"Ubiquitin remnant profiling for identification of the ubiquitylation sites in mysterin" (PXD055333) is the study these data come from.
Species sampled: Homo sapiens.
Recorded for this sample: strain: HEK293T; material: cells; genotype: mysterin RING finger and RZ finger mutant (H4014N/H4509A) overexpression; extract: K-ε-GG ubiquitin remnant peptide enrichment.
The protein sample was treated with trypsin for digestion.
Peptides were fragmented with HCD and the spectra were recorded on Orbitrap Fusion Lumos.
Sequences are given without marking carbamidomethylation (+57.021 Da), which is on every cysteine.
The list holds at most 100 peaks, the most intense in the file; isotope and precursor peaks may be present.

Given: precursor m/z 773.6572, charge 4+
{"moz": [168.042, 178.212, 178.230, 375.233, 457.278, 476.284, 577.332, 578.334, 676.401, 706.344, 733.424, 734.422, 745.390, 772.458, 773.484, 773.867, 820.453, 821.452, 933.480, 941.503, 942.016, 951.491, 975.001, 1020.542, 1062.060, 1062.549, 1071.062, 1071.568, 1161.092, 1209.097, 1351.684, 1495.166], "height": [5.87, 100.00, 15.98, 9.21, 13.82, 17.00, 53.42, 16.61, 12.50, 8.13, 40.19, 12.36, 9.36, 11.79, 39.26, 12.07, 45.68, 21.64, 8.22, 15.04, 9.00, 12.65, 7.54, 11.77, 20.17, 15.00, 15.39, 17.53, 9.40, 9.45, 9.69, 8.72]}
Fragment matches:
375.233 y3
476.284 y4
577.332 y5
676.401 y6
733.424 y7
820.453 y8
951.491 y9
457.278 b3
941.503 b16^2
1020.542 b18^2
1071.062 b19^2
933.480 y9-H2O
1062.060 b19-H2O^2
1062.549 b19-NH3^2
578.334 y5 13C
734.422 y7 13C
821.452 y8 13C
1071.568 b19^2 13C
Possible sequences:
1. TLK[GG]LTTPTYGDLNHLVSATMSGVTTSLR (confidence 0.90)
PTMs: a diglycine remnant of ubiquitin on K3; Elemental formula: C133H223N37O45S; Bond coverage: 10 of 27; Protein: Tubulin beta-6 chain (TUBB6, Q9BUF5); Protein's organism: Homo sapiens; Precursor neutral mass: 3090.600 Da